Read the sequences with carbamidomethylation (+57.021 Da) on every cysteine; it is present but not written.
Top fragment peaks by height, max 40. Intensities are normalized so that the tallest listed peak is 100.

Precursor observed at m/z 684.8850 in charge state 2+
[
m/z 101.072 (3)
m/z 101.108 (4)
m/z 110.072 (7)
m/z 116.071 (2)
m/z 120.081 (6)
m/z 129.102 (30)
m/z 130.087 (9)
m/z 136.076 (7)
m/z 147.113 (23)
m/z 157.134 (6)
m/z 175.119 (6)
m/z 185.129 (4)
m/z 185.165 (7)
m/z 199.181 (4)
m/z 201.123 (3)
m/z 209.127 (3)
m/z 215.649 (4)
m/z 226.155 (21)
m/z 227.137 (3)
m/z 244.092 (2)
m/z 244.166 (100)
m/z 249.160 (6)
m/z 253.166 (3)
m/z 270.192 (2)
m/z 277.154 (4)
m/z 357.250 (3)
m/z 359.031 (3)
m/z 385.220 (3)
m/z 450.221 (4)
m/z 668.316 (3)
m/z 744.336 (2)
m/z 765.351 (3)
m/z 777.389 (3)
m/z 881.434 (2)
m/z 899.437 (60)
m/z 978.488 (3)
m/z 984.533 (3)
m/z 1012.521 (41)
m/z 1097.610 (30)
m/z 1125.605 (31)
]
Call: LRDWNVDLIPK - very high
Modifications: none
Error: -0.5 ppm
Share of listed intensity explained: 81%
Bonds covered: 6 of 10
Protein's organism: Echinococcus multilocularis
Stretches of unproven order: L1-R2, W4-D7
Matched peaks: 147.113 -> y1 +K | 244.166 -> y2 +P | 357.250 -> y3 +I | 270.192 -> b2 +LR | 385.220 -> b3 +D | 899.437 -> b7 | 450.221 -> b7^2+ | 1012.521 -> b8 +L | 1125.605 -> b9 +I | 129.102 -> y1-18 | 130.087 -> y1-17 | 226.155 -> y2-18 | 227.137 -> y2-17 | 253.166 -> b2-17 | 668.316 -> b5-17 | 881.434 -> b7-18 | 984.533 -> a8 | 1097.610 -> a9 | 101.108 -> immonium K

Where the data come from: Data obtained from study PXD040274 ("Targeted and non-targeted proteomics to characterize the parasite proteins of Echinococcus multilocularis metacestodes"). Taxon: Echinococcus multilocularis. Recorded for this sample: material: metacestode vesicle tissue; method: nanoLC C18, Q Exactive, data-dependent label-free. Proteins were cut into peptides with trypsin. Ion dissociation was performed by HCD.